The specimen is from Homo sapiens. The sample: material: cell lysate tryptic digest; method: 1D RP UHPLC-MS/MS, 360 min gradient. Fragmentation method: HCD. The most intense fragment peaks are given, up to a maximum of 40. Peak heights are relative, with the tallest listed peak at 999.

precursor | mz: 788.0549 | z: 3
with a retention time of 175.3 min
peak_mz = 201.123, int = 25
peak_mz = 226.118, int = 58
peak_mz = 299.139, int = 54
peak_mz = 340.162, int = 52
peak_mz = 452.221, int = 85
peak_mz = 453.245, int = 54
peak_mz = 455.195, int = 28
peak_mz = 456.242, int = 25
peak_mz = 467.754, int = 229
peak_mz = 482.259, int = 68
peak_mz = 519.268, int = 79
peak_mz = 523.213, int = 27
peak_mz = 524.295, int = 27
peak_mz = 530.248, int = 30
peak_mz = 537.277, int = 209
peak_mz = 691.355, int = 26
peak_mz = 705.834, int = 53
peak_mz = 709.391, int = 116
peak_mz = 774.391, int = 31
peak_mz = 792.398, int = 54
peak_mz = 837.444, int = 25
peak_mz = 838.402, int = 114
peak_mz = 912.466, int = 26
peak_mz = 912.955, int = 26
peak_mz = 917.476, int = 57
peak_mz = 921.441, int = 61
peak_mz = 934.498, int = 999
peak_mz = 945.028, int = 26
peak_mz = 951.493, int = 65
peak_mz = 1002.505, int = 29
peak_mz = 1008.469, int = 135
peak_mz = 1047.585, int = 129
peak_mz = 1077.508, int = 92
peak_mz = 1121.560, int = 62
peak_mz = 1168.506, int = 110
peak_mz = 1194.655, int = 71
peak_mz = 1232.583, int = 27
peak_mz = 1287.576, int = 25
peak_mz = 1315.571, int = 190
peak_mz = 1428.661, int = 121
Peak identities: 482.26 -> y4, 709.39 -> y6, 837.44 -> y7, 934.50 -> y8, 467.75 -> y8²⁺, 1047.59 -> y9, 524.30 -> y9²⁺, 1194.66 -> y10, 537.28 -> b5, 691.36 -> b7, 792.40 -> b8, 921.44 -> b9, 1008.47 -> b10, 1168.51 -> b11, 1315.57 -> b12, 1428.66 -> b13, 917.48 -> y8-NH3, 519.27 -> b5-H2O, 774.39 -> b8-H2O, 452.22 -> b9-H2O²⁺, 705.83 -> b13-H2O²⁺, 1287.58 -> a12, 226.12 -> PQ internal, 340.16 -> PQN internal, 453.25 -> IPQN internal
Suggested sequence: HQLGTPGTESC(cam)FIPQNLTSFK [0.99]
Modifications: carbamidomethylation on C11; Neutral mass: 2361.143 Da